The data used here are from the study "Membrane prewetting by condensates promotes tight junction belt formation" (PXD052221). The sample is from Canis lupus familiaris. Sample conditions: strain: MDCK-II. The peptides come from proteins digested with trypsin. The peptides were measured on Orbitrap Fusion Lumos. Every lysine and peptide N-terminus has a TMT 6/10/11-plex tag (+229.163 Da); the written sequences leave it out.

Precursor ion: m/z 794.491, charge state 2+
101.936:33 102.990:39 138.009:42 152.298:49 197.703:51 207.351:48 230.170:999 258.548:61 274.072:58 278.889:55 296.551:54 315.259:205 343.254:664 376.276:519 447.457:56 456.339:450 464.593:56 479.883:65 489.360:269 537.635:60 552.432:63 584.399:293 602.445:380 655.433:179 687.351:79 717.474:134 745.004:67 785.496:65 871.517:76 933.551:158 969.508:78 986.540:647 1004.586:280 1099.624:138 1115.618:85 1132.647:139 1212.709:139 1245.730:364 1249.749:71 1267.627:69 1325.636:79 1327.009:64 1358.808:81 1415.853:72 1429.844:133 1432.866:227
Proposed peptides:
1. LIQASEDLLK, probability 99%
Calculated mass: 1586.9649 Da; Intensity explained: 77%; Bonds covered: 8 of 9; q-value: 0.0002; Observed mass: 1586.967 Da; Order taken from the database: S5-E6
Peak annotations: y1 at 376.276, y2 at 489.360, y3 at 602.445, y4 at 717.474, y6 at 933.551, y7 at 1004.586, y8 at 1132.647, y9 at 1245.730, b1 at 343.254, b2 at 456.339, b3 at 584.399, b4 at 655.433, b6 at 871.517, b7 at 986.540, b8 at 1099.624, b9 at 1212.709, y8-NH3 at 1115.618, b7-NH3 at 969.508, a1 at 315.259, whole tag at 230.170